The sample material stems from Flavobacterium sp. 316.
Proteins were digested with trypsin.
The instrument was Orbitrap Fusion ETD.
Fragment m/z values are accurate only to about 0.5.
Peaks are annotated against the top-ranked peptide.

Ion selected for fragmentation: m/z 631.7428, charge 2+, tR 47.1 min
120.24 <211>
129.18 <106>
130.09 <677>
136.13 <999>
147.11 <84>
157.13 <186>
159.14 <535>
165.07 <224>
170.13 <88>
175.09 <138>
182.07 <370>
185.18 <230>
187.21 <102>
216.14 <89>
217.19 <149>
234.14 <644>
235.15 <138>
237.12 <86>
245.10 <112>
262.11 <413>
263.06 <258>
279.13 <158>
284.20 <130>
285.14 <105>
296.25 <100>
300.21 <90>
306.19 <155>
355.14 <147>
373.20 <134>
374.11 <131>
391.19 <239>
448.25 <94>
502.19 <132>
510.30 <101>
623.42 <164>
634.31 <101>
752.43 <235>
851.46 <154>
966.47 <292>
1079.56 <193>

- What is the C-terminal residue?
  Tyrosine, written Y.

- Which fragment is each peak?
  182.07 y1 +Y, 296.25 y2 +N, 262.11 b2 +NF, 391.19 b3 +E, 634.31 b5 +QD, 279.13 y2-NH3, 245.10 b2-NH3, 373.20 b3-H2O, 502.19 b4-NH3, 234.14 a2, 120.24 immonium F, 136.13 immonium Y, 159.14 immonium W

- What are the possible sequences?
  {"NFEQDM(+15.99)WNY": "99%"}

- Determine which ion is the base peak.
  That's immonium Y at m/z 136.13, in other words the immonium ion of tyrosine.